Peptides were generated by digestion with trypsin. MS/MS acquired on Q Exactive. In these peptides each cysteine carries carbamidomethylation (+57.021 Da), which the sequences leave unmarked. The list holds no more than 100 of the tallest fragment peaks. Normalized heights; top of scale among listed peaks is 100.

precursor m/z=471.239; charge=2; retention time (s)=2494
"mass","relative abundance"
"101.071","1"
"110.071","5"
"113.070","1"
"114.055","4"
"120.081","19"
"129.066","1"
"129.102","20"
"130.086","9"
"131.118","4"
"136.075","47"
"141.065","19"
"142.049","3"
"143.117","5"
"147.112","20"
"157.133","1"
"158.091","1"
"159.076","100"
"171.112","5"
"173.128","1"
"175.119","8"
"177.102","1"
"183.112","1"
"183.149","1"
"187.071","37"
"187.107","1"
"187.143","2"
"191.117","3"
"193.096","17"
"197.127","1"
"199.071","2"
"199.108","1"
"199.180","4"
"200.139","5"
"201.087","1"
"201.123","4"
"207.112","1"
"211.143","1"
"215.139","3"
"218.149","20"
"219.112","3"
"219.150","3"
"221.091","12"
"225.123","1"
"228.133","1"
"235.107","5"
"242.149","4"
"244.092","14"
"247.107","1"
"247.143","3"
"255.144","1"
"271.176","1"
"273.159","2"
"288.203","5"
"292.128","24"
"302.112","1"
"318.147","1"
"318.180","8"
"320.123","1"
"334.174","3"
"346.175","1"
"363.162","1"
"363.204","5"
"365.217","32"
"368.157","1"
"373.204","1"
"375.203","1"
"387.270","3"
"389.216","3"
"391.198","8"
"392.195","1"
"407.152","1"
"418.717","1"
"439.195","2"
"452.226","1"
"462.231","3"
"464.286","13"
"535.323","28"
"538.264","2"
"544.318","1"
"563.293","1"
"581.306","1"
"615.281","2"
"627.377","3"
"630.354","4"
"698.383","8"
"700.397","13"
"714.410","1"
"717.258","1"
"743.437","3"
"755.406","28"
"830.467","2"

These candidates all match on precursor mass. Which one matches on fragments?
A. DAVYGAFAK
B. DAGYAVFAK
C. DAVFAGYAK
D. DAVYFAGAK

Answer: B
Matched b and y ions per candidate: 6 for A, 10 for B, 5 for C and 5 for D.

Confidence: 99%
Assignments:
  101.07 internal AG-CO
  120.08 F immonium
  129.07 internal AG
  129.10 y1-H2O
  130.09 y1-NH3
  136.08 Y immonium
  143.12 internal AV-CO
  147.11 y1
  159.08 a2
  171.11 internal AV
  187.07 b2
  191.12 internal FA-CO
  193.10 internal GY-CO
  200.14 y2-H2O
  201.12 y2-NH3
  207.11 internal YA-CO
  218.15 y2
  219.11 internal FA
  219.15 internal VF-CO
  221.09 internal GY
  235.11 internal YA
  244.09 b3
  247.14 internal VF
  292.13 internal AGY
  318.18 internal AVF
  334.17 internal YAV
  365.22 y3
  389.22 internal AVFA
  391.20 internal GYAV
  407.15 b4
  462.23 prec-H2O++
  464.29 y4
  535.32 y5
  698.38 y6
  755.41 y7